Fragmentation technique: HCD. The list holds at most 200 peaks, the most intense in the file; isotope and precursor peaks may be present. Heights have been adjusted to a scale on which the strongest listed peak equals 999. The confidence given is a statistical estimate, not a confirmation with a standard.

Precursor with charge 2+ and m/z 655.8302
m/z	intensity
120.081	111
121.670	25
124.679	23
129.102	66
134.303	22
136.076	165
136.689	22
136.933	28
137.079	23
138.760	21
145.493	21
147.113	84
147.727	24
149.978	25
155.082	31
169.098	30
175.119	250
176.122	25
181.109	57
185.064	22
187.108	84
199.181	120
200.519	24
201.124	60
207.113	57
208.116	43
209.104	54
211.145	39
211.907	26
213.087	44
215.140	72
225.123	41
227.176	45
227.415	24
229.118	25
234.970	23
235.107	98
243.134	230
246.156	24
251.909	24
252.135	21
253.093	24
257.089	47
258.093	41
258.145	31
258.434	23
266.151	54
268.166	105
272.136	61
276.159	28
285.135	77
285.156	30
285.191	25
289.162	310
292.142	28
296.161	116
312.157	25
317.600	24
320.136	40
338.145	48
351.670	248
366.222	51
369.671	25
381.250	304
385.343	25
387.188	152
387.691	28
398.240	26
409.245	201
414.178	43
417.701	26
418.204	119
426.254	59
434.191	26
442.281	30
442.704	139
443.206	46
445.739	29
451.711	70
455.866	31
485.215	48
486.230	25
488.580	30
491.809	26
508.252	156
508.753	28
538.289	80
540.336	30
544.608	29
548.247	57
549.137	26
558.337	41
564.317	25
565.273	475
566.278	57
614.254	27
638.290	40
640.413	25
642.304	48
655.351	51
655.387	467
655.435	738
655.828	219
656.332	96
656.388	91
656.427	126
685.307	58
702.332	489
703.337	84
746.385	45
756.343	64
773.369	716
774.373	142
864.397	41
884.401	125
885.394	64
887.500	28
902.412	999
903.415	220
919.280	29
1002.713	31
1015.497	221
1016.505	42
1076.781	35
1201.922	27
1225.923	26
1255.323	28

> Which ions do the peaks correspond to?
- 175.12: y1 +R
- 289.16: y2 +N
- 418.20: y3 +E
- 565.27: y4 +F
- 702.33: y5 +H
- 351.67: y5++
- 773.37: y6 +A
- 387.19: y6++
- 902.41: y7 +E
- 451.71: y7++
- 1015.50: y8 +I
- 508.25: y8++
- 296.16: b3 +(pyro)-QAL
- 409.25: b4 +I
- 538.29: b5 +E
- 746.39: b7 +AH
- 272.14: y2-NH3
- 548.25: y4-NH3
- 685.31: y5-NH3
- 756.34: y6-NH3
- 884.40: y7-H2O
- 885.39: y7-NH3
- 442.70: y7-H2O++
- 155.08: a2
- 268.17: a3
- 381.25: a4
- 655.83: precursor++
- 181.11: internal AH-CO
- 199.18: internal LI-CO
- 209.10: internal AH
- 215.14: internal IE-CO
- 225.12: internal IE-H2O
- 227.18: internal LI
- 243.13: internal IE
- 285.14: internal HF
- 320.14: internal EAH-H2O
- 338.15: internal EAH
- 414.18: internal HFE
- 485.22: internal EAHF
- 120.08: imm. F
- 176.12: y1 M+1
- 387.69: y6++ M+1
- 443.21: y7-H2O++ M+1
- 508.75: y8++ M+1
- 566.28: y4 M+1
- 656.33: precursor++ M+1
- 703.34: y5 M+1
- 774.37: y6 M+1
- 903.42: y7 M+1
- 1016.51: y8 M+1

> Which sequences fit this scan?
{"(pyro)-QALIEAHFENR": 0.98}